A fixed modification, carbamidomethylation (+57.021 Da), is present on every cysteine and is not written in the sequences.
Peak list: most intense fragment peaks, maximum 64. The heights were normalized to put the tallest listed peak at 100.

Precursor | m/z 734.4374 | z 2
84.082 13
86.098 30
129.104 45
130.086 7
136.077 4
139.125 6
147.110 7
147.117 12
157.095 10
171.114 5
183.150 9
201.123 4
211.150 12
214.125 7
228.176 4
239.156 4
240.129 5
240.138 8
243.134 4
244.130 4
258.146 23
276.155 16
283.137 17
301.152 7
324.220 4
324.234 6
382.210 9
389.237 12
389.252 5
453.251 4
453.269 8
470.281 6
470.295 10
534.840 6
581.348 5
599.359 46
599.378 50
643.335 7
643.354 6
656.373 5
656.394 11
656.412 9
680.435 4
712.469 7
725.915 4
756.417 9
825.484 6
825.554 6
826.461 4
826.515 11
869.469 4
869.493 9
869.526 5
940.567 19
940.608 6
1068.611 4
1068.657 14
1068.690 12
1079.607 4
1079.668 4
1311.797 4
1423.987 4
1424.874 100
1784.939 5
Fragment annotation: 86.098 is immonium L/I | 129.104 is a1 | 130.086 is y1-NH3 | 147.110 is y1 | 157.095 is b1 | 243.134 is internal LE | 244.130 is internal KD | 258.146 is y2-H2O | 276.155 is y2 | 283.137 is b3-H2O | 301.152 is b3 | 382.210 is b4-H2O | 389.237 is y3 | 453.269 is internal PLLE | 470.295 is internal KDLI | 534.840 is y9^2 | 599.378 is y5 | 643.335 is b6 | 656.394 is y12^2 | 712.469 is y6 | 725.915 is parent-NH3^2 | 756.417 is b7 | 825.554 is y7 | 869.493 is b8 | 940.567 is y8 | 1068.657 is y9 | 1311.797 is y12
Rank 1: (carb)-IGSVKDLIPLLEK
Reliability: 0.90
Molecular formula: C67H118N16O20 | Precursor mass error: -7.2 ppm | Matched intensity: 49% | Cleavages seen: 10 of 12 | Source protein: Chaperonin GroEL (groL, A0A423V5M7) | Location: 225-237 | Organism: Streptomyces globisporus | Residues the ladder does not order: G2-S3, P9-L10

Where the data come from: Organism(s): Streptomyces globisporus. Recorded for this sample: material: mycelium; setting: rhizosphere isolate of wild medicinal plants; medium: ISP-4 broth; time: 3 days growth; extract: intracellular proteins, tryptic digest. Digestion protease: trypsin. Instrument for these spectra: TripleTOF 5600.